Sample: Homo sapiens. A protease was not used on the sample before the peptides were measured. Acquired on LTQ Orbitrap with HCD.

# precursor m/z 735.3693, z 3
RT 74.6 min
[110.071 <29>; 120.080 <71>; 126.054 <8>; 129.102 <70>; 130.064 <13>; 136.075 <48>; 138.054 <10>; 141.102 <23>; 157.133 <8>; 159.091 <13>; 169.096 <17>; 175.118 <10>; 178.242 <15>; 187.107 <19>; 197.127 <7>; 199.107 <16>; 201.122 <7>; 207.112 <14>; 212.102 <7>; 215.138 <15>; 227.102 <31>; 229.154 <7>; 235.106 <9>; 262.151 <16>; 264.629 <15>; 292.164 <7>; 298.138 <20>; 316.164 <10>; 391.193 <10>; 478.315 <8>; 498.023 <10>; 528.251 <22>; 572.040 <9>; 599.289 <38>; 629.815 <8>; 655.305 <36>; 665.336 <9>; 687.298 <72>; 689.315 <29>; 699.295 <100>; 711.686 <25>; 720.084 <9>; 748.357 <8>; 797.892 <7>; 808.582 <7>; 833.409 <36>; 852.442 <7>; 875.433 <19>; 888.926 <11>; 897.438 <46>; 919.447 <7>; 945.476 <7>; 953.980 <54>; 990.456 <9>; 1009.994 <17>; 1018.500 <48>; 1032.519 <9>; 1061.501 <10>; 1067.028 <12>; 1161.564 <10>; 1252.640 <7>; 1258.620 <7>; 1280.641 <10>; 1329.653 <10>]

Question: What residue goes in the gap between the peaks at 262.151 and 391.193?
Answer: The observed gap, 129.042, agrees with the residue mass of glutamate (E), 129.043.

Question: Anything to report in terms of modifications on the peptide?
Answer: Nope.

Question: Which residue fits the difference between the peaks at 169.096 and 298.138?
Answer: The step is 129.042; glutamate (E) has residue mass 129.043 and matches it.

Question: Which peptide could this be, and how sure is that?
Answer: APELQAVRMFADYLAHESR
Match confidence: 0.99

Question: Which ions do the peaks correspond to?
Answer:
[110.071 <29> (imm H); 120.080 <71> (imm F); 126.054 <8> (unassigned); 129.102 <70> (unassigned); 130.064 <13> (unassigned); 136.075 <48> (imm Y); 138.054 <10> (unassigned); 141.102 <23> (a2); 157.133 <8> (unassigned); 159.091 <13> (unassigned); 169.096 <17> (b2); 175.118 <10> (y1); 178.242 <15> (unassigned); 187.107 <19> (unassigned); 197.127 <7> (unassigned); 199.107 <16> (internal PE-28); 201.122 <7> (unassigned); 207.112 <14> (unassigned); 212.102 <7> (unassigned); 215.138 <15> (unassigned); 227.102 <31> (internal PE); 229.154 <7> (unassigned); 235.106 <9> (unassigned); 262.151 <16> (y2); 264.629 <15> (y4^2+); 292.164 <7> (unassigned); 298.138 <20> (b3); 316.164 <10> (unassigned); 391.193 <10> (y3); 478.315 <8> (unassigned); 498.023 <10> (unassigned); 528.251 <22> (y4); 572.040 <9> (unassigned); 599.289 <38> (y5); 629.815 <8> (unassigned); 655.305 <36> (unassigned); 665.336 <9> (b12^2+); 687.298 <72> (unassigned); 689.315 <29> (unassigned); 699.295 <100> (unassigned); 711.686 <25> (y18^3+); 720.084 <9> (unassigned); 748.357 <8> (y12^2+); 797.892 <7> (y13^2+); 808.582 <7> (unassigned); 833.409 <36> (y14^2+); 852.442 <7> (unassigned); 875.433 <19> (y7); 888.926 <11> (y15-17^2+); 897.438 <46> (y15^2+); 919.447 <7> (unassigned); 945.476 <7> (y16-17^2+); 953.980 <54> (y16^2+); 990.456 <9> (y8); 1009.994 <17> (y17-17^2+); 1018.500 <48> (y17^2+); 1032.519 <9> (unassigned); 1061.501 <10> (y9); 1067.028 <12> (y18^2+); 1161.564 <10> (unassigned); 1252.640 <7> (unassigned); 1258.620 <7> (unassigned); 1280.641 <10> (unassigned); 1329.653 <10> (b12)]